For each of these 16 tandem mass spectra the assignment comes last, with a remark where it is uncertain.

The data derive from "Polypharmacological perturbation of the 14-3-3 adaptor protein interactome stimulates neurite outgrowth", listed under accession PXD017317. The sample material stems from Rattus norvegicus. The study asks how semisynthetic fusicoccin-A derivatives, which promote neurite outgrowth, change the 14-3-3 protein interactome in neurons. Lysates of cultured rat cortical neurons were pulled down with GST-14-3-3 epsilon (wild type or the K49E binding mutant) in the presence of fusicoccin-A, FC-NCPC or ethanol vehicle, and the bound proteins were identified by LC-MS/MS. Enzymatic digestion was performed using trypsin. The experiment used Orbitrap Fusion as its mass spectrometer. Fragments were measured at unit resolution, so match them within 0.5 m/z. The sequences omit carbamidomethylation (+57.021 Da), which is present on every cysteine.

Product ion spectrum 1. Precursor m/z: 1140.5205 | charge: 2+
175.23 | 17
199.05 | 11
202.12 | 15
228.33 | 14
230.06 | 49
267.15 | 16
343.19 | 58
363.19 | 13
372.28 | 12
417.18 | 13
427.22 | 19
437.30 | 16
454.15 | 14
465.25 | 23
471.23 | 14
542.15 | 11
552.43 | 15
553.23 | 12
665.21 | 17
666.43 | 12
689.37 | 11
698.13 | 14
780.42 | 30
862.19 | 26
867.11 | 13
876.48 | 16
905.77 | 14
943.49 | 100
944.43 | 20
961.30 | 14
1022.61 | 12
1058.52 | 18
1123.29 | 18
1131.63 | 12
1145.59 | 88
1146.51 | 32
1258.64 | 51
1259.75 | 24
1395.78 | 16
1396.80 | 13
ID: NDLQSPTEHISDYGFGGVMGR 0.99
Theoretical neutral mass: 2279.0277 Da
Matched intensity: 71%
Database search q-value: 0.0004
Protein: SLIT-ROBO Rho GTPase activating protein 3 (Srgap3, A0A8I6GHT9)
Measured neutral mass: 2279.026 Da
Residues whose order the peaks leave open: N1-D2, P6-E8, G14-V18, M19-G20
Fragment annotation: 943.49 -> y9 | 1145.59 -> y11 | 343.19 -> b3 | 1258.64 -> y12 | 230.06 -> b2 | 1146.51 -> y11 iso1 | 780.42 -> y8 | 862.19 -> y16(2+) | 1259.75 -> y12 iso1 | 944.43 -> y9 iso1 | 1058.52 -> y10 | 175.23 -> y1 | 1395.78 -> y13 | 202.12 -> a2 | 471.23 -> b4 | 454.15 -> b4-NH3 | 905.77 -> y17(2+) | 1396.80 -> y13 iso1 | 363.19 -> y3 | 1022.61 -> b9 | 1131.63 -> parent-H2O(2+) | 689.37 -> y13-H2O(2+)

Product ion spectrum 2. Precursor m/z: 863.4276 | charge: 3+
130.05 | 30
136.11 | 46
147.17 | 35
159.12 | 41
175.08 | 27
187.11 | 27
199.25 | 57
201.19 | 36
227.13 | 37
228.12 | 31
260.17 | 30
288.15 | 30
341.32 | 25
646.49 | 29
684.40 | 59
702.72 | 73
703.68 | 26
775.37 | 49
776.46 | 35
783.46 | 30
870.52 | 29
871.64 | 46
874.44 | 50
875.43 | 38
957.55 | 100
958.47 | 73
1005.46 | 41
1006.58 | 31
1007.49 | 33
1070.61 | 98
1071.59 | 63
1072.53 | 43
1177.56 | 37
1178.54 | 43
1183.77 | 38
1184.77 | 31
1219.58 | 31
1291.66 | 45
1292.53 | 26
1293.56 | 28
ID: TWSRDEVMGDNLLLSSVFQFSR with an M+1 precursor 0.90
Theoretical neutral mass: 2586.2537 Da
Matched intensity: 61%
Measured neutral mass: 2587.261 Da (M+1 peak)
Residues whose order the peaks leave open: T1-W2, S3-E6, G9-D10, F18-S21
Fragment annotation: 957.55 -> y8 | 1070.61 -> y9 | 702.72 -> b12(2+) | 958.47 -> y8 iso1 | 1071.59 -> y9 iso1 | 684.40 -> y5 | 874.44 -> b7 | 775.37 -> b6 | 1291.66 -> b11 | 159.12 -> imm. W | 1005.46 -> b8 | 1183.77 -> y10 | 1177.56 -> b10 | 1006.58 -> b8 iso1 | 1184.77 -> y10 iso1 | 260.17 -> a2 | 288.15 -> b2 | 783.46 -> y6 | 870.52 -> y7 | 646.49 -> b11(2+) or b5 | 175.08 -> y1 | 1292.53 -> b11 iso1

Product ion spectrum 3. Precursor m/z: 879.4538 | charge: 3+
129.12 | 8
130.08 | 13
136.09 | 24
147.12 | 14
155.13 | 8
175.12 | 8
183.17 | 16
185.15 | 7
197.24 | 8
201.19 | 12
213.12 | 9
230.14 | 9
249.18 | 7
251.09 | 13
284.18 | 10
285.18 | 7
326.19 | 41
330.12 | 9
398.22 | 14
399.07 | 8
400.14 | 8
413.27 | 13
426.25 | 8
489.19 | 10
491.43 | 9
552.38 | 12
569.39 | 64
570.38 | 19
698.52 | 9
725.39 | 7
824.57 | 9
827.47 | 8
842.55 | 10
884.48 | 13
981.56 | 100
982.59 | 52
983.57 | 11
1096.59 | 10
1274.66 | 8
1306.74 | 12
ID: EAELTGKLPVEYPLDPGEEPPTVR 0.90
Theoretical neutral mass: 2635.3381 Da
Matched intensity: 63%
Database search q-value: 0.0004
Measured neutral mass: 2635.340 Da
Residues whose order the peaks leave open: E1-A2, L4-L8, P9-Y12, P13-L14, P20-V23
Fragment annotation: 981.56 -> y9 | 569.39 -> y5 | 982.59 -> y9 iso1 | 136.09 -> imm. Y | 570.38 -> y5 iso1 | 183.17 -> b2-H2O | 884.48 -> y8 | 201.19 -> b2 | 1306.74 -> y12 | 552.38 -> y5-NH3 | 1096.59 -> y10 | 842.55 -> b8 | 330.12 -> b3 | 698.52 -> y6 | 491.43 -> y9(2+) | 824.57 -> b8-H2O | 426.25 -> b4-NH3 | 827.47 -> y7 | 175.12 -> y1

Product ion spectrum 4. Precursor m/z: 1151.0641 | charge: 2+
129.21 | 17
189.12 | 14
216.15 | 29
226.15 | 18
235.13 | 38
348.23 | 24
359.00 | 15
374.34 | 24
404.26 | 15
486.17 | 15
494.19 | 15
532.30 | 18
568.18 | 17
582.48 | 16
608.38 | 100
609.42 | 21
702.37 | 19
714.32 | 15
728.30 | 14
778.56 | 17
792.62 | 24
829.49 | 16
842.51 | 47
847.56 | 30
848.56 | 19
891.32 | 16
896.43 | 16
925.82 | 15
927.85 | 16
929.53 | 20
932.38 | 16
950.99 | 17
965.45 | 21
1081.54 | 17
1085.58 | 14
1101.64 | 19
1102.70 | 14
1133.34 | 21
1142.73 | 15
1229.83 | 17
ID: STSQQGEEPQKTASPHPHLNK 0.99
Theoretical neutral mass: 2300.1145 Da
Matched intensity: 47%
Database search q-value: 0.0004
Protein: Synapsin-3 (Syn3, O70441)
Measured neutral mass: 2300.114 Da
Residues whose order the peaks leave open: S1-T2, S3-Q4, G6-E7, E8-Q10, T12-A13, P15-H16, P17-H18, L19-K21
Fragment annotation: 608.38 -> y5 | 842.51 -> y7 | 847.56 -> b16(2+) or b8 | 374.34 -> y3 | 792.62 -> y14(2+) | 609.42 -> y5 iso1 | 929.53 -> y8 | 1101.64 -> y10 | 532.30 -> b5 | 129.21 -> y1-H2O | 1229.83 -> y11 | 829.49 -> b8-H2O | 404.26 -> b4 | 1102.70 -> y10 iso1 | 189.12 -> b2

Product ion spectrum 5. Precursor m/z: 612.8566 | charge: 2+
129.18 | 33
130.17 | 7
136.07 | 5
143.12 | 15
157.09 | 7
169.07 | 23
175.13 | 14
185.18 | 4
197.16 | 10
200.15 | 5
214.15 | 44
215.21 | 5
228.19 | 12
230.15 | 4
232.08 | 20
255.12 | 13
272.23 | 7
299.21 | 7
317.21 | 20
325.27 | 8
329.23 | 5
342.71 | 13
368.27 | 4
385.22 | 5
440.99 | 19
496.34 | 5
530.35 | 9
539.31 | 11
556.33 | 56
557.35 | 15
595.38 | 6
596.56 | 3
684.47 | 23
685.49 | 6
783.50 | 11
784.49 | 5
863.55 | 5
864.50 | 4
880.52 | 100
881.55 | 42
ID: SSGIPVKPLNGR 0.98
Theoretical neutral mass: 1223.6986 Da
Matched intensity: 67%
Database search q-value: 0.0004
Measured neutral mass: 1223.699 Da
Residues whose order the peaks leave open: S1-I4, P8-R12
Fragment annotation: 880.52 -> y8 | 556.33 -> y5 | 214.15 -> y2-H2O or b3-H2O | 881.55 -> y8 iso1 | 684.47 -> y6 | 317.21 -> a4 | 232.08 -> b3 or y2 | 440.99 -> y8(2+) | 557.35 -> y5 iso1 | 175.13 -> b2 or y1 | 342.71 -> y6(2+) | 539.31 -> y5-NH3 | 783.50 -> y7 | 685.49 -> y6 iso1 | 329.23 -> y3-NH3 | 863.55 -> y8-NH3 | 784.49 -> y7 iso1

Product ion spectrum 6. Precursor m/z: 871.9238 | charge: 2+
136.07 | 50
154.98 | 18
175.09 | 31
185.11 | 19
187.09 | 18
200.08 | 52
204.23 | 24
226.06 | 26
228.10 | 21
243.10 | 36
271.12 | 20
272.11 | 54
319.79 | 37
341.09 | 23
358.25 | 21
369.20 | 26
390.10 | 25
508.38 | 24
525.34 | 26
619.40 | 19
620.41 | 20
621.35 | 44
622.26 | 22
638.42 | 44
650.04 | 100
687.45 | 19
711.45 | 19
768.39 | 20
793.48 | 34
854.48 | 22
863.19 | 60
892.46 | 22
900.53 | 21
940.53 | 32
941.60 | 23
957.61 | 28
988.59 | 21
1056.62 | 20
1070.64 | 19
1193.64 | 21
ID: EAEDNQVFGDLPRPR 0.99
Theoretical neutral mass: 1741.8384 Da
Matched intensity: 51%
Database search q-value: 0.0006
Measured neutral mass: 1741.833 Da
Residues whose order the peaks leave open: E1-D4, N5-Q6, F8-D10, P12-R13
Fragment annotation: 650.04 -> y11(2+) | 863.19 -> parent-H2O(2+) | 272.11 -> y2 | 621.35 -> y5-NH3 | 638.42 -> y5 | 793.48 -> y7-NH3 | 940.53 -> y8-NH3 | 175.09 -> y1 | 957.61 -> y8 | 525.34 -> y4 | 508.38 -> y4-NH3 | 941.60 -> y8-NH3 iso1 | 622.26 -> y5-NH3 iso1 | 620.41 -> y5-H2O | 768.39 -> b7-H2O | 1056.62 -> y9 | 687.45 -> b6

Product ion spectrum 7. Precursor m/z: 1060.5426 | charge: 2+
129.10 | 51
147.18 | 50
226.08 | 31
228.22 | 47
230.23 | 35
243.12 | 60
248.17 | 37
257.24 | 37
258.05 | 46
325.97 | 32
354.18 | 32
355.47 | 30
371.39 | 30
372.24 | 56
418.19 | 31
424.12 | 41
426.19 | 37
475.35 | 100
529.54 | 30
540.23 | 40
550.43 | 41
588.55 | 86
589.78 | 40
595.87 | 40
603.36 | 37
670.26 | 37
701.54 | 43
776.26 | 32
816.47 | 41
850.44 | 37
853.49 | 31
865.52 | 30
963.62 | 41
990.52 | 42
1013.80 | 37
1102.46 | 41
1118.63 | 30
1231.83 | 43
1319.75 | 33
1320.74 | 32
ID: SGLNQGASSSLQSSDILNLTK 0.99
Theoretical neutral mass: 2119.0757 Da
Matched intensity: 42%
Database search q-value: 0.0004
Measured neutral mass: 2119.071 Da
Residues whose order the peaks leave open: S1-L3, Q5-S10, N18-L19
Fragment annotation: 475.35 -> y4 | 588.55 -> y5 | 372.24 -> b4 | 129.10 -> y1-H2O | 147.18 -> y1 | 258.05 -> b3 | 701.54 -> y6 | 1231.83 -> y11 | 990.52 -> y9 | 816.47 -> y7 | 248.17 -> y2 | 230.23 -> a3 | 354.18 -> b4-H2O | 1118.63 -> y10

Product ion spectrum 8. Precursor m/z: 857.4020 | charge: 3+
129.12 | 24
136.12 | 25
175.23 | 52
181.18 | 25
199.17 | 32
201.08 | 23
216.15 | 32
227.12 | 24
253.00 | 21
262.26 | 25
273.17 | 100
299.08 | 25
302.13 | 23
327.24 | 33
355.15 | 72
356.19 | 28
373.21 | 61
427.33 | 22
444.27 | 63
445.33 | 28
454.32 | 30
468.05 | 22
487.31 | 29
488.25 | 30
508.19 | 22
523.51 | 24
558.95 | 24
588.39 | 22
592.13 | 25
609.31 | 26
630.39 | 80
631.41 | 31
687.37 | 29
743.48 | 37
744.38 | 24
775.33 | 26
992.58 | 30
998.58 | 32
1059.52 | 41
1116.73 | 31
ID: TNGVPEQIGLDESGGGGGSDLGEAPTR 0.90
Theoretical neutral mass: 2569.1892 Da
Matched intensity: 47%
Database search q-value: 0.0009
Measured neutral mass: 2569.184 Da
Residues whose order the peaks leave open: T1-N2, V4-G15, G17-D20, G22-E23, P25-T26
Fragment annotation: 273.17 -> b3 | 630.39 -> y6 | 444.27 -> y4 | 373.21 -> y3 | 175.23 -> y1 | 1059.52 -> y11 | 743.48 -> y7 | 199.17 -> b2-NH3 | 216.15 -> b2 | 1116.73 -> y12 | 631.41 -> y6 iso1 | 992.58 -> b10-NH3 | 558.95 -> y12(2+) | 427.33 -> y4-NH3

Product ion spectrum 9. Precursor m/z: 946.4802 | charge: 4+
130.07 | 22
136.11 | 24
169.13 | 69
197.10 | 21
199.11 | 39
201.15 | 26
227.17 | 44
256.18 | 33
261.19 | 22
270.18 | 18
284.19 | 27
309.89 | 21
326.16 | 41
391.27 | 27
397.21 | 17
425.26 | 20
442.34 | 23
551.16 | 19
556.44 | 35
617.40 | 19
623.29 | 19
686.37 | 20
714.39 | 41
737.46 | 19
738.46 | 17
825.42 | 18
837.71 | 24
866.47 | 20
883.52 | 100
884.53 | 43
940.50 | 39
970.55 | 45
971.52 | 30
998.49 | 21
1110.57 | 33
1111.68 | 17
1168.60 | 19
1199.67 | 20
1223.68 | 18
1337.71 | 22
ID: DIPEPPPVCYPWLPATPSATAQPVEVSPPDSLLNK 0.60 / other 0.40
Measured neutral mass: 3781.892 Da
Fragment annotation: 883.52 -> y8 | 970.55 -> y9 | 884.53 -> y8 iso1 | 326.16 -> b3 | 1110.57 -> y22(2+) | 971.52 -> y9 iso1 | 201.15 -> a2 | 136.11 -> imm. Y | 442.34 -> y8(2+) | 130.07 -> y1-NH3 | 261.19 -> y2 | 866.47 -> y8-NH3 | 1168.60 -> b10

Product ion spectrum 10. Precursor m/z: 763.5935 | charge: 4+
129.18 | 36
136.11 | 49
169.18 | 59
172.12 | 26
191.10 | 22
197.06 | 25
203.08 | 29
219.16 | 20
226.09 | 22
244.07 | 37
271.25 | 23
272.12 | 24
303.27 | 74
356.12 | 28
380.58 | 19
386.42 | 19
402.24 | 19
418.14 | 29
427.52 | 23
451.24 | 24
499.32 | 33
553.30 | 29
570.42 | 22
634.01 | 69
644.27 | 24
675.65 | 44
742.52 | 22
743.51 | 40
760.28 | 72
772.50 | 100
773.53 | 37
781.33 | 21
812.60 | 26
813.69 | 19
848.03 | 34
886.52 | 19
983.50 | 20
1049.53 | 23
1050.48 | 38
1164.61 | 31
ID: MSAQENVPVMNGVAGADSEDYNPWADRK 0.90
Theoretical neutral mass: 3050.3498 Da
Matched intensity: 53%
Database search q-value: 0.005
Protein: BAR/IMD domain-containing adapter protein 2 (Baiap2, Q6GMN2)
Measured neutral mass: 3050.345 Da
Residues whose order the peaks leave open: M1-S2, A3-V7, P8-V13, A16-E19, W24-D26, R27-K28
Fragment annotation: 772.50 -> y6 | 303.27 -> y2 | 760.28 -> b7 | 136.11 -> imm. Y | 675.65 -> y5 | 743.51 -> b15(2+) | 773.53 -> y6 iso1 | 129.18 -> y1-H2O | 848.03 -> y15(2+) | 1164.61 -> y9 | 418.14 -> b4 or y3 | 812.60 -> y14(2+) | 644.27 -> b6-NH3 | 272.12 -> b3-H2O | 1049.53 -> y8 | 191.10 -> a2 | 219.16 -> b2 | 886.52 -> y7

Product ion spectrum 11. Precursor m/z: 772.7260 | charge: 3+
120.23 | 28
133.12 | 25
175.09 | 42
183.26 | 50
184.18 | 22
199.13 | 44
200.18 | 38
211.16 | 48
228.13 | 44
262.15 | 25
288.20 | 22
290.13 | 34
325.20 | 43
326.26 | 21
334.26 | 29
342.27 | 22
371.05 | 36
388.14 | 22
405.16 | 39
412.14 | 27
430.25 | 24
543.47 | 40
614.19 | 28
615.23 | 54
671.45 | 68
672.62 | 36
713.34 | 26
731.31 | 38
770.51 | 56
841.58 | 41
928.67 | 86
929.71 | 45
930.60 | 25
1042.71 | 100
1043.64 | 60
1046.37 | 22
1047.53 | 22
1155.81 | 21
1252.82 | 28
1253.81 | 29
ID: QVCEDVFADPLNSAVQLAALR 0.99
Theoretical neutral mass: 2315.1580 Da
Matched intensity: 68%
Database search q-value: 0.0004
Protein: Armadillo repeat-containing protein 10 (Armc10, B1WBW4)
Measured neutral mass: 2315.156 Da
Residues whose order the peaks leave open: Q1-V2, E4-V6, F7-D9
Fragment annotation: 1042.71 -> y10 | 928.67 -> y9 | 671.45 -> y6 | 1043.64 -> y10 iso1 | 770.51 -> y7 | 615.23 -> b5-NH3 | 211.16 -> b2-NH3 | 929.71 -> y9 iso1 | 228.13 -> b2 | 175.09 -> y1 | 841.58 -> y8 | 543.47 -> y5 | 731.31 -> b6 | 672.62 -> y6 iso1 | 614.19 -> b5-H2O | 1252.82 -> y12 | 120.23 -> imm. F | 713.34 -> b6-H2O | 430.25 -> y4 | 1047.53 -> b9-NH3 | 1046.37 -> b9-H2O | 342.27 -> y3-NH3 | 288.20 -> y2 | 388.14 -> b3 | 1155.81 -> y11

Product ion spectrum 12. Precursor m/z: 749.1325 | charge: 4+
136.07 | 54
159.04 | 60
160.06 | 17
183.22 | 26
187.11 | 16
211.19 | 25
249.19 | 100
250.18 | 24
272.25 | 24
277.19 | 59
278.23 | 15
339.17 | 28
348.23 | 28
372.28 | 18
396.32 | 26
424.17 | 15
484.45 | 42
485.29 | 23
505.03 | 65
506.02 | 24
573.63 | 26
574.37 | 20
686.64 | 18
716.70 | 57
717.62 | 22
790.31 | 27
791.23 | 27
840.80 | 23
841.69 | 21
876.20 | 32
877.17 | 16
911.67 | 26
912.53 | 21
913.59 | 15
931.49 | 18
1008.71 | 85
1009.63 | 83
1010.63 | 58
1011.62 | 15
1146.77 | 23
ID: MKNQANKPPLEVSNPTVISPGKNNDAET 0.75 / other 0.25
Measured neutral mass: 2992.501 Da
Fragment annotation: 249.19 -> y2 | 484.45 -> b4-H2O | 396.32 -> y7(2+) | 573.63 -> y11(2+) or b5

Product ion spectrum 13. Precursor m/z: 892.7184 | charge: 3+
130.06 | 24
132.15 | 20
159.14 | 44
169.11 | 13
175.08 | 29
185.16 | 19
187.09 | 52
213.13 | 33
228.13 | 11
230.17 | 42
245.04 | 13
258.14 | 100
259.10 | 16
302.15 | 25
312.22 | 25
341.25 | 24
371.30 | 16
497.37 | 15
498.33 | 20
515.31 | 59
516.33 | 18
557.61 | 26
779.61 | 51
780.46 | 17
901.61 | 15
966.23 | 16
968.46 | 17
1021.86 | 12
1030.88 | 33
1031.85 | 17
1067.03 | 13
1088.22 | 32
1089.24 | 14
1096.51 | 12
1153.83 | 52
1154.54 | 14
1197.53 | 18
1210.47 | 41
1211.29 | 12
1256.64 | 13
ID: AWIMDEEEDGEEEGAGGLQDPSRR 0.90
Theoretical neutral mass: 2675.1406 Da
Matched intensity: 61%
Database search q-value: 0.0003
Protein: Potassium/sodium hyperpolarization-activated cyclic nucleotide-gated channel 4 (Hcn4, Q9JKA7)
Measured neutral mass: 2675.133 Da
Residues whose order the peaks leave open: A1-W2, E8-D9, G10-E13, G14-D20, P21-R23
Fragment annotation: 258.14 -> b2 | 515.31 -> y4 | 1153.83 -> y21(2+) | 779.61 -> y15(2+) | 159.14 -> imm. W | 230.17 -> a2 | 1210.47 -> y22(2+) | 1030.88 -> y19(2+) | 1088.22 -> y20(2+) | 175.08 -> y1 | 557.61 -> y11(2+) | 498.33 -> y4-NH3 | 516.33 -> y4 iso1 | 968.46 -> y9-NH3 | 371.30 -> b3 | 966.23 -> y18(2+) | 901.61 -> y17(2+) | 497.37 -> y4-H2O | 1096.51 -> y11-NH3

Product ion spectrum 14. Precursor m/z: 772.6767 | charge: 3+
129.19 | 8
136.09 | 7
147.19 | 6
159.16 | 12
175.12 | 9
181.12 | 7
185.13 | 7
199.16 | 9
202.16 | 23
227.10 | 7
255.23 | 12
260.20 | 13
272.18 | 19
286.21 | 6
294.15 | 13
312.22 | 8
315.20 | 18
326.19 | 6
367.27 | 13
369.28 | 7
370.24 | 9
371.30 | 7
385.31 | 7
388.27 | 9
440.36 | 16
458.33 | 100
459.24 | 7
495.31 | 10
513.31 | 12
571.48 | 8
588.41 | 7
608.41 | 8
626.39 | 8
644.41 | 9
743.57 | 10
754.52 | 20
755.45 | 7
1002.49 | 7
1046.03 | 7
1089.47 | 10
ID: SVQPEVELSGGSGSGGDEGADEPR 0.90
Theoretical neutral mass: 2315.0149 Da
Matched intensity: 29%
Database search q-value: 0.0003
Protein: Neuron navigator 1 (Nav1, D4A5I4)
Measured neutral mass: 2315.008 Da
Residues whose order the peaks leave open: S1-Q3, P4-E7, L8-G13, G15-E18, A20-E22
Fragment annotation: 272.18 -> y2 | 315.20 -> b3 | 294.15 -> y5(2+) | 159.16 -> a2 | 513.31 -> a5 | 255.23 -> y2-NH3 | 1089.47 -> y11 | 644.41 -> y6 | 175.12 -> y1 | 626.39 -> y6-H2O | 608.41 -> y13-H2O(2+) | 1002.49 -> y10 | 385.31 -> b7(2+)

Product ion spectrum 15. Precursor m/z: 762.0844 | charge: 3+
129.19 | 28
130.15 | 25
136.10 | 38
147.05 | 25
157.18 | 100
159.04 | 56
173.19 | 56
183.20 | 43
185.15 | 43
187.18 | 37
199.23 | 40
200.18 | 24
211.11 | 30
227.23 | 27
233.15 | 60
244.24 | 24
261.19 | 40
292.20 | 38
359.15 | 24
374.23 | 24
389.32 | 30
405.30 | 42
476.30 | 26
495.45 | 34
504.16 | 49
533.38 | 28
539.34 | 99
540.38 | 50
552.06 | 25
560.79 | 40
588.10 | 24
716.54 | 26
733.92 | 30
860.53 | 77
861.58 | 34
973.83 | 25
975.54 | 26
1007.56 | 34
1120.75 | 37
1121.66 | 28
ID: LPPYPYSPPSLVIPSHPPTPK 0.90
Theoretical neutral mass: 2283.2303 Da
Matched intensity: 35%
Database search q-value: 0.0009
Protein: CREB-regulated transcription coactivator 2 (Crtc2, Q3LRZ1)
Measured neutral mass: 2283.231 Da
Residues whose order the peaks leave open: L1-P2, P3-S7, P8-V12, P14-H16
Fragment annotation: 539.34 -> y5 | 860.53 -> y8 | 173.19 -> y3(2+) | 183.20 -> a2 | 136.10 -> imm. Y | 861.58 -> y8 iso1 | 211.11 -> b2 | 733.92 -> y14(2+) | 129.19 -> y1-H2O | 227.23 -> y2-NH3 | 147.05 -> y1 | 973.83 -> y9 | 244.24 -> y2

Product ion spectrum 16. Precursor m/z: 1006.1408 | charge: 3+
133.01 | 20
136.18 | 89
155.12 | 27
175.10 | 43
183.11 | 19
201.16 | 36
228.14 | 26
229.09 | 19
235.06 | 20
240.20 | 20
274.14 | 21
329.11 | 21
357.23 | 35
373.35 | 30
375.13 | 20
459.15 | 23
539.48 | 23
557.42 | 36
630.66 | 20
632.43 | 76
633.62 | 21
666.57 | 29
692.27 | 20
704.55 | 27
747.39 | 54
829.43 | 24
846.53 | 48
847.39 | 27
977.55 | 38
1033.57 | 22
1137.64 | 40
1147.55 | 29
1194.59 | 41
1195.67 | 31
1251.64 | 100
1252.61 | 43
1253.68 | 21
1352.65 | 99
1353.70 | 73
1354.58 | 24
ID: VEQAEFSELNLAAYVTGGCMVDMQVVR 0.99
Theoretical neutral mass: 3015.4140 Da
Matched intensity: 75%
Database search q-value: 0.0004
Protein: Synapsin-3 (Syn3, O70441)
Measured neutral mass: 3015.401 Da
Residues whose order the peaks leave open: V1-Q3, A4-E5, F6-L9, L11-A12, A13-V15, M23-Q24
Fragment annotation: 1251.64 -> y11 | 1352.65 -> y12 | 136.18 -> imm. Y | 632.43 -> y5 | 1353.70 -> y12 iso1 | 747.39 -> y6 | 846.53 -> y7 | 1252.61 -> y11 iso1 | 175.10 -> y1 | 1194.59 -> y10 | 1137.64 -> y9 | 977.55 -> y8 | 201.16 -> a2 | 557.42 -> b5 | 357.23 -> b3 | 1195.67 -> y10 iso1 | 373.35 -> y3 | 1147.55 -> b10 | 666.57 -> b12(2+) | 847.39 -> y7 iso1 | 829.43 -> y7-NH3 | 1033.57 -> b9 | 633.62 -> y5 iso1 | 274.14 -> y2